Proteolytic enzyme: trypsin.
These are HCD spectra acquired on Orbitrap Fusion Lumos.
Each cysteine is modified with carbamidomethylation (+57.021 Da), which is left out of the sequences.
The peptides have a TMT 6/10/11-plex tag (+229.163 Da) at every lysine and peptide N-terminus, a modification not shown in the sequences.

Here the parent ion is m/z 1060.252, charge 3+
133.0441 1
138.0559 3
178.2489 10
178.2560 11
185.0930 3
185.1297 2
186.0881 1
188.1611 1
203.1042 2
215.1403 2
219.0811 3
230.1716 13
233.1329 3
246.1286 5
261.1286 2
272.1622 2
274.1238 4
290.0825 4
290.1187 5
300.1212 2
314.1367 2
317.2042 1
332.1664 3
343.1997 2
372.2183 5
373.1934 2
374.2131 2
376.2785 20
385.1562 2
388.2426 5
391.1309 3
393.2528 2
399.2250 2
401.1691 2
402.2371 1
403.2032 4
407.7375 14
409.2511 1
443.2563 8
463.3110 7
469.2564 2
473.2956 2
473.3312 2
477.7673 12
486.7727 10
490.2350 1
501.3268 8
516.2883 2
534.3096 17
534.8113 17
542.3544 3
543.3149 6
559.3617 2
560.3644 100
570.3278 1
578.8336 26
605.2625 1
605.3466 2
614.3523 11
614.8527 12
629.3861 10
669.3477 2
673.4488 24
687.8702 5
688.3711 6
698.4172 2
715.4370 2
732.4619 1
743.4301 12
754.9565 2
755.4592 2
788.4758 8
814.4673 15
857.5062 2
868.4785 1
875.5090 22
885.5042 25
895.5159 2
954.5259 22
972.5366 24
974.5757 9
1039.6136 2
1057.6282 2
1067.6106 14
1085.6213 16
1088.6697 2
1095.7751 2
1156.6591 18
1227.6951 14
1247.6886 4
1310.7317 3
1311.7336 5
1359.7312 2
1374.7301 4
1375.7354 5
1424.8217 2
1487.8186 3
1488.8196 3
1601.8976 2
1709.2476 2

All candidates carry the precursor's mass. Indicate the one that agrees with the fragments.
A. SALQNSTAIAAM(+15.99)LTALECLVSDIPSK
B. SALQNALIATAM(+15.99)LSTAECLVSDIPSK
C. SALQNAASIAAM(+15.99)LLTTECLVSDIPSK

C, that is, SALQNAASIAAM(+15.99)LLTTECLVSDIPSK.

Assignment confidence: high
Fragment ions: 560.3644 (y3), 885.5042 (b7), 673.4488 (y4), 972.5366 (b8), 875.5090 (y6), 954.5259 (b8-H2O), 376.2785 (y1), 1156.6591 (b10), 1085.6213 (b9), 814.4673 (b6), 1227.6951 (b11), 1067.6106 (b9-H2O), 230.1716 (whole tag), 743.4301 (b5), 629.3861 (b4), 974.5757 (y7), 501.3268 (b3), 788.4758 (y5), 463.3110 (y2), 246.1286 (internal CL-CO), 290.1187 (internal AAM(+15.99)), 1375.7354 (b12 iso1), 388.2426 (b2), 403.2032 (internal IAAM(+15.99)), 1374.7301 (b12), 1247.6886 (y9), 274.1238 (internal CL), 290.0825 (internal EC), 219.0811 (internal AM(+15.99)), 542.3544 (y3-H2O), 233.1329 (internal M(+15.99)L-CO), 1488.8196 (b13 iso1), 1310.7317 (b12-CH4SO), 1487.8186 (b13), 332.1664 (internal AM(+15.99)L), 185.0930 (internal PS), 391.1309 (internal TEC), 374.2131 (internal M(+15.99)LL), 857.5062 (y6-H2O), 272.1622 (internal ASI), 203.1042 (internal TT), 373.1934 (internal CLV), 343.1997 (internal AASI), 261.1286 (internal M(+15.99)L), 215.1403 (internal LT), 185.1297 (internal AL), 1057.6282 (a9), 473.3312 (a3), 715.4370 (a5), 868.4785 (b7-NH3), 186.0881 (internal NA), 317.2042 (b1), 133.0441 (Imm-C(cam))